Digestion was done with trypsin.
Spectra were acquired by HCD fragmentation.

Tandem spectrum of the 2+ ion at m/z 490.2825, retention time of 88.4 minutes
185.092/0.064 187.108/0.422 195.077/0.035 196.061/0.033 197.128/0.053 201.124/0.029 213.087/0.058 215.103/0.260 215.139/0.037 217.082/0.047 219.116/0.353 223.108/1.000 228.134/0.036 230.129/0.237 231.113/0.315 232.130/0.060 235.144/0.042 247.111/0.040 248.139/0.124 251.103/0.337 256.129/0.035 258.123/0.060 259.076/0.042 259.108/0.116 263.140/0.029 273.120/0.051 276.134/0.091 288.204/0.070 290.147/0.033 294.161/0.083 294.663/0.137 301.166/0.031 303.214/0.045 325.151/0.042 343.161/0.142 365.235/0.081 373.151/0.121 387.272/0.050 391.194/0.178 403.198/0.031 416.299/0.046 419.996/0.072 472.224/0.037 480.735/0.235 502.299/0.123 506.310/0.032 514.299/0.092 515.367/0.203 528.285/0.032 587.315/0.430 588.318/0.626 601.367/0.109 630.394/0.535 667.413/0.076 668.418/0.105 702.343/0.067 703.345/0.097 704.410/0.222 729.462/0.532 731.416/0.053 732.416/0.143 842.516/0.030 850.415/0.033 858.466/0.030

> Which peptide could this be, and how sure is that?
SYVDVIRK
Confidence in the match: high

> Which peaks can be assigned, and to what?
mz,ion
223.108,a2
251.103,b2
303.214,y2
365.235,y6++
416.299,y3
515.367,y4
630.394,y5
729.462,y6

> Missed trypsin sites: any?
Uncut after R7; total 1.

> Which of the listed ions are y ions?
y2, y3, y4, y5 and y6.